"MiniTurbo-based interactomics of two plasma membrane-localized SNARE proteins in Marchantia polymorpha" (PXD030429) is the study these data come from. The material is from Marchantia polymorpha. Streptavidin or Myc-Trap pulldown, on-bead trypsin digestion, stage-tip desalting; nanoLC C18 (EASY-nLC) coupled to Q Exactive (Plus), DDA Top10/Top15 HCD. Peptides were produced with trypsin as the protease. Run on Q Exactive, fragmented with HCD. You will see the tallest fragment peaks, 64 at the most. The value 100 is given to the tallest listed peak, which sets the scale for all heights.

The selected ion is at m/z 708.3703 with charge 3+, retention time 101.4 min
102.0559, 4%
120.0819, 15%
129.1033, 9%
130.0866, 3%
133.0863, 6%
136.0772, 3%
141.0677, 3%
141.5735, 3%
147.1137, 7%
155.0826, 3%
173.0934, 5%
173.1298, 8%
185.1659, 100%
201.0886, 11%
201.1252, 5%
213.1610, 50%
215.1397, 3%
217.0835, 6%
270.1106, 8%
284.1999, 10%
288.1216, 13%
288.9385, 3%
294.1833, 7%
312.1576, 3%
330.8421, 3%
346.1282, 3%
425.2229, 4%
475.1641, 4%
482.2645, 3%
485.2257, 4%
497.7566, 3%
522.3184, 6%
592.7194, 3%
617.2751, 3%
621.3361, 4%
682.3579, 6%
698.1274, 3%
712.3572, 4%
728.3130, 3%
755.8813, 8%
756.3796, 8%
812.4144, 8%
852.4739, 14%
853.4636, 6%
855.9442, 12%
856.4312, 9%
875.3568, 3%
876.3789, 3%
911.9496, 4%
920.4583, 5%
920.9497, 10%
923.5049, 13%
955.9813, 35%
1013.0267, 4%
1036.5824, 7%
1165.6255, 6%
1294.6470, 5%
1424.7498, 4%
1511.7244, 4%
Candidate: VIAESLSEEEIAGLKEMFK
Probability: 0.99
Modifications: none
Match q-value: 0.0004
Fragment ions: imm E 102.0559, imm F 120.0819, y1-H2O 129.1033, y1-NH3 130.0866, y1 147.1137, internal-AE-CO 173.0934, internal-SL-CO 173.1298, a2 185.1659, internal-AE 201.0886, internal-SL 201.1252, b2 213.1610, internal-ES 217.0835, internal-AES-H2O 270.1106, b3 284.1999, internal-AES 288.1216, y2 294.1833, internal-SEE 346.1282, y3 425.2229, b5-H2O 482.2645, y5 682.3579, y12 2+ 712.3572, y13 2+ 755.8813, y13 2+ isotope 756.3796, y14 2+ 812.4144, y7 852.4739, y15 2+ 855.9442, y16-NH3 2+ 911.9496, y16 2+ 920.4583, y8 923.5049, y17 2+ 955.9813, y9 1036.5824, y10 1165.6255, y11 1294.6470